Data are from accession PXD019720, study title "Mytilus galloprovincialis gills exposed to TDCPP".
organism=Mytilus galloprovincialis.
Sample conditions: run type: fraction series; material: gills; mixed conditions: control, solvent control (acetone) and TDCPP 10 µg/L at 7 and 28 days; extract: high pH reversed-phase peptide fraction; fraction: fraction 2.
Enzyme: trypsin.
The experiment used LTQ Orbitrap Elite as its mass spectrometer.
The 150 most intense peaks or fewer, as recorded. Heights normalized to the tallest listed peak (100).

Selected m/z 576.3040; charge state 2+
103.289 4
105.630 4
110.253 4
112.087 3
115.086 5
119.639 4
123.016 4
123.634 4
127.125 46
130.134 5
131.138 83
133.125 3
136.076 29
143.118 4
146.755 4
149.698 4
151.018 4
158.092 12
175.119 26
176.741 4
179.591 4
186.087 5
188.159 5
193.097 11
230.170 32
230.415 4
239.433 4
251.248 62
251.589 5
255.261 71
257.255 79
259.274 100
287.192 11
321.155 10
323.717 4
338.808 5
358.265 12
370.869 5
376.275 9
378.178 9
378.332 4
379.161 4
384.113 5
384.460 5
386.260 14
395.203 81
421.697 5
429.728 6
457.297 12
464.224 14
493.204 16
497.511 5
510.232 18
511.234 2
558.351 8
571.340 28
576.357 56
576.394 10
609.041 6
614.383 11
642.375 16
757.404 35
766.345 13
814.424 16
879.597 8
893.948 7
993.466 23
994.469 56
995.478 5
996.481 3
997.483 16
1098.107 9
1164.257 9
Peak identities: y1+ +R at 175.119 | y3+ +GY at 395.203 | y4+ +N(+0.98) at 510.232 | y7+ +ANA at 766.345 | b1+ +(+229.16)-G at 287.192 | b2+ +V at 386.260 | b3+ +A at 457.297 | b4+ +N at 571.340 | b5+ +A at 642.375 | b6+ +N(+0.98) at 757.404 | b7+ +G at 814.424 | y1-NH3+ at 158.092 | y2-NH3+ at 321.155 | y3-NH3+ at 378.178 | y4-NH3+ at 493.204 | a2+ at 358.265 | a5+ at 614.383 | imm. R-NH3 at 112.087 | imm. Y at 136.076 | tag ion at 230.170 | reporter ion at 127.125 | reporter ion at 130.134 | reporter ion at 131.138 | y4+ isotope at 511.234
Proposed peptide: (+229.16)-GVANAN(+0.98)GYR
Assignment confidence: confident
PTMs: a TMT 6/10/11-plex tag on the N-terminus and deamidation on N6
Formula: C46[13C]4H79N14[15N]O16
Monoisotopic mass: 1150.5934 Da
Matched intensity: 44%
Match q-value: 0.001
Precursor neutral mass: 1150.593 Da